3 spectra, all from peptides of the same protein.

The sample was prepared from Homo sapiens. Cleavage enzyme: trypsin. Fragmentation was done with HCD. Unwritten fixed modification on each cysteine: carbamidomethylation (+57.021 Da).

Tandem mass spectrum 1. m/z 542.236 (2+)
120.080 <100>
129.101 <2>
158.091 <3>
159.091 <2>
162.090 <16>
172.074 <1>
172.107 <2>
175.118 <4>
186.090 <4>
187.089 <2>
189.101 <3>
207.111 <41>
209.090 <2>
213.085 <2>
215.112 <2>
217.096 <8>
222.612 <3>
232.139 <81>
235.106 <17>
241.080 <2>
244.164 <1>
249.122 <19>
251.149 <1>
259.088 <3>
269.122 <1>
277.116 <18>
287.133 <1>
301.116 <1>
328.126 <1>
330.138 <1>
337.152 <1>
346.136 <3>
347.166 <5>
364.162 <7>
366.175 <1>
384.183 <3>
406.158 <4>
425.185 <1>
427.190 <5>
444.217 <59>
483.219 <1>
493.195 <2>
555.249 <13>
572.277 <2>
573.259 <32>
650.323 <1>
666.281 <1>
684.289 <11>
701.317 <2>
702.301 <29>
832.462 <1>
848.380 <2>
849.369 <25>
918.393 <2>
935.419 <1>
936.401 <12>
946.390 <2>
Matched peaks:
  175.118 y1
  232.139 y2
  347.166 y3
  444.217 y4
  222.612 y4 2+
  573.259 y5
  287.133 y5 2+
  702.301 y6
  849.369 y7
  425.185 y7 2+
  936.401 y8
  235.106 b2
  158.091 y1-NH3
  215.112 y2-NH3
  330.138 y3-NH3
  427.190 y4-NH3
  555.249 y5-H2O
  684.289 y6-H2O
  918.393 y8-H2O
  217.096 b2-H2O
  364.162 b3-H2O
  207.111 a2
  213.085 internal PD
  249.122 internal FE-CO
  277.116 internal FE
  406.158 internal FEQ(deam)
  120.080 imm F
Proposed sequence: FSFEQ(deam)PDGR
Match confidence: high
Competing matches: none close

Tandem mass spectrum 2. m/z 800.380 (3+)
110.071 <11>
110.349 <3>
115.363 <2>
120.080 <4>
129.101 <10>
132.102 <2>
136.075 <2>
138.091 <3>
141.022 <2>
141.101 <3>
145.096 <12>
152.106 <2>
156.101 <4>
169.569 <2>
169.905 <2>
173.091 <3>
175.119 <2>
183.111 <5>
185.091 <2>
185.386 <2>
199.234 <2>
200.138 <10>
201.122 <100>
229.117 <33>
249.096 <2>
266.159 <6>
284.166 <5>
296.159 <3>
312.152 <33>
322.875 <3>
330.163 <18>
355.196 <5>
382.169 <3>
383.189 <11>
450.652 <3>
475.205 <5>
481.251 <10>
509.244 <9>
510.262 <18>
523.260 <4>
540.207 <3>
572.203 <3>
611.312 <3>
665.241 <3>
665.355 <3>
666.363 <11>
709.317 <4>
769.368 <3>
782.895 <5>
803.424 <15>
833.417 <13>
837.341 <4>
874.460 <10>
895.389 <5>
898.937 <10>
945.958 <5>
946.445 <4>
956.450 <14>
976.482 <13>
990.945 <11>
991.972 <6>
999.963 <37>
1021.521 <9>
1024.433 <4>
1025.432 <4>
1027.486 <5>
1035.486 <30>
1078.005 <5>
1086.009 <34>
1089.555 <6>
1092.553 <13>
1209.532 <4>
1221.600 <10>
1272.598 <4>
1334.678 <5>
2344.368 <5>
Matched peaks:
  284.166 y2
  510.262 y4
  666.363 y5
  803.424 y6
  874.460 y7
  1021.521 y8
  1092.553 y9
  1221.600 y10
  611.312 y10 2+
  1334.678 y11
  782.895 y13 2+
  833.417 y14 2+
  898.937 y15 2+
  956.450 y16 2+
  999.963 y17 2+
  1035.486 y18 2+
  1086.009 y19 2+
  229.117 b2
  330.163 b3
  129.101 y1-H2O
  266.159 y2-H2O
  990.945 y17-H2O 2+
  312.152 b3-H2O
  383.189 b4-H2O
  201.122 a2
  145.096 internal TA-CO
  173.091 internal TA
  110.071 imm H
  120.080 imm F
Proposed sequence: N(deam)LTASDMTTELEAFAHRPEHK
Match confidence: high
Competing matches: none close

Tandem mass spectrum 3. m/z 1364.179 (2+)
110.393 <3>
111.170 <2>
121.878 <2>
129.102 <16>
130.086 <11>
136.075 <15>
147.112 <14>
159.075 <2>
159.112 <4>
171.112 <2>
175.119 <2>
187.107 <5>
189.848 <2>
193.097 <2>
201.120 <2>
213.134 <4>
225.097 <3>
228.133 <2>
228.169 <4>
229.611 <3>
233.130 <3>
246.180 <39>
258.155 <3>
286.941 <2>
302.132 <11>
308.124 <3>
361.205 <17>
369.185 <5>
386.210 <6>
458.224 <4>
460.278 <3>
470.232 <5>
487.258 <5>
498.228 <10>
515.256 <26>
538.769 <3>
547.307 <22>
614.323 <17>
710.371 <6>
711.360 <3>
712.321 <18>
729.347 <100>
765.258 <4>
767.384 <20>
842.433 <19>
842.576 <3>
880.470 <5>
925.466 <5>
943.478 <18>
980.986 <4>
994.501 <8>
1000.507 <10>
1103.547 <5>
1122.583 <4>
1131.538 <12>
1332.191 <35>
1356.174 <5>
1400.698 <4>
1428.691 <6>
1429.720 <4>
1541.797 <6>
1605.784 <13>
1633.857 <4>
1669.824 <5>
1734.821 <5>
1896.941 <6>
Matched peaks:
  147.112 y1
  246.180 y2
  361.205 y3
  460.278 y4
  547.307 y5
  710.371 y6
  767.384 y7
  880.470 y8
  994.501 y9
  1122.583 y10
  258.155 b2
  386.210 b4
  515.256 b5
  614.323 b6
  729.347 b7
  842.433 b8
  943.478 b9
  1000.507 b10
  1131.538 b11
  1605.784 b15
  980.986 b18 2+
  129.102 y1-H2O
  130.086 y1-NH3
  228.169 y2-H2O
  369.185 b4-NH3
  498.228 b5-NH3
  712.321 b7-NH3
  925.466 b9-H2O
  1541.797 b15-CH4SO
  487.258 a5
  1103.547 a11
  159.075 internal TG
  159.112 internal SV-CO
  171.112 internal LG
  187.107 internal SV
  228.133 internal NL
  302.132 internal SVD
  308.124 internal GYS
  136.075 imm Y
Proposed sequence: RTGAEVDITGMTM(ox)LLQNLGYSVDVK
Match confidence: high
Competing matches: none close

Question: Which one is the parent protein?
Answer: Caspase-1 (CASP1, P29466).

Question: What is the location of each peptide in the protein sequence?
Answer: RTGAEVDITGMTMLLQNLGYSVDVK (179-203), NLTASDMTTELEAFAHRPEHK (205-225), FSFEQPDGR (375-383).

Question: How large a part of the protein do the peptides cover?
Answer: Sequence coverage: 55/404 residues, 14%.